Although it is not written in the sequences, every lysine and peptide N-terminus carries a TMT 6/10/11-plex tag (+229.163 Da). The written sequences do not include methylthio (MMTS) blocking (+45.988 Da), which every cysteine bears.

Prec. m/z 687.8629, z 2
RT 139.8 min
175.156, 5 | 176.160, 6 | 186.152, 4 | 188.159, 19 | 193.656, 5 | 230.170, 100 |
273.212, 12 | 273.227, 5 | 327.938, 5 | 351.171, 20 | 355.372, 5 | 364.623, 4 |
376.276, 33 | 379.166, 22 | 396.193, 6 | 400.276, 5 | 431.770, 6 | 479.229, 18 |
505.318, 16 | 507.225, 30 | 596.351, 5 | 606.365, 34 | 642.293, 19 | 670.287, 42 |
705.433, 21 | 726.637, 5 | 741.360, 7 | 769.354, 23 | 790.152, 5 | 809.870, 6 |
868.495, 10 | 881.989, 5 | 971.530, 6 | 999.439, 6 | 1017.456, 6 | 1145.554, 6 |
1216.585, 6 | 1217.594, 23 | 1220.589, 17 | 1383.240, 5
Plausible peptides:
1. CQYVTEK: near certain
Modified residues: only the fixed ones
Elemental formula: C54[13C]8H101N11[15N]2O17S2
Error: +1.7 ppm
Share of listed intensity explained: 69%
Bonds covered: 6 of 6
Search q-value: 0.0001
Neutral mass: 1373.711 Da
Order not shown by the fragments: none
Labelled peaks: 230.17: intact tag, 351.17: a1, 376.28: y1, 379.17: b1, 479.23: a2, 505.32: y2, 507.23: b2, 606.37: y3, 642.29: a3, 670.29: b3, 705.43: y4, 741.36: a4, 769.35: b4, 868.50: y5, 999.44: b6

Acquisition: Sample origin: Oryctolagus cuniculus. The sample: strain: New Zealand White; material: left ventricular myocardium; tmt channels: daunorubicin-treated and saline control, 3 animals each. Digestion of the proteins employed trypsin. Fragmentation by HCD; spectra measured on Q Exactive.